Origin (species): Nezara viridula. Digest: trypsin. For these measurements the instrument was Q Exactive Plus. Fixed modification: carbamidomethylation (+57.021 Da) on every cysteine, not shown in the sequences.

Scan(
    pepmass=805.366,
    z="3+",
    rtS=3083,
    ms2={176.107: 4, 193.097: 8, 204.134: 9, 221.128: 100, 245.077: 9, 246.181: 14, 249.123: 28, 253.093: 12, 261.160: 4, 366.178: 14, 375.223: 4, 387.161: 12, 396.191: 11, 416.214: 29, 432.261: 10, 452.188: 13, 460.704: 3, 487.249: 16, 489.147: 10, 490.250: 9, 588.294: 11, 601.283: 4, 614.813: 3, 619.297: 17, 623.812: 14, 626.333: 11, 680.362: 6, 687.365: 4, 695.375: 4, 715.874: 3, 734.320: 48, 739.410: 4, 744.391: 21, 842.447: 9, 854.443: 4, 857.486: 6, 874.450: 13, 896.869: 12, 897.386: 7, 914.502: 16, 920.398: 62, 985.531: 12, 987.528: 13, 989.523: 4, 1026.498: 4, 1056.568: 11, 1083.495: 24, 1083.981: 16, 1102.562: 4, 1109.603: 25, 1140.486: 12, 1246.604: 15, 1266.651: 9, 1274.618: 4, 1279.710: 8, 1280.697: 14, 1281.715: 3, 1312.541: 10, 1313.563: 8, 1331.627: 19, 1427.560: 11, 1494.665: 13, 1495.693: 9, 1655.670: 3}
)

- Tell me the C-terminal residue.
  K, lysine.

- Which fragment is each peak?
  y2 = 246.18, y3 = 375.22, y4 = 490.25, y5 = 619.30, y6 = 734.32, y7 = 920.40, y7(2+) = 460.70, y9 = 1140.49, y11 = 1312.54, y12 = 1427.56, y14 = 1655.67, y15(2+) = 896.87, y18(2+) = 1083.50, b2 = 249.12, b3 = 396.19, b7 = 874.45, b8 = 987.53, b9 = 1102.56, b11 = 1274.62, b12 = 1331.63, y5-18 = 601.28, y7-17(2+) = 452.19, a2 = 221.13, a11 = 1246.60, internal-DE = 245.08, internal-HD = 253.09, internal-FL = 261.16, internal-LHD = 366.18, internal-DEDE = 489.15

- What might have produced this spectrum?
  TFFLLHDIN[Deamidated]GDGYWDEDEVK
Estimated probability: 99%

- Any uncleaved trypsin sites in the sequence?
  No missed sites.

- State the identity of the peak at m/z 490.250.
  The peak at m/z 490.250 comes from y4, that is, the last 4 residues (DEVK), charge 1+.

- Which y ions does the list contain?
  y2, y3, y4, y5, y6, y7, y9, y11, y12, y14, y15 and y18.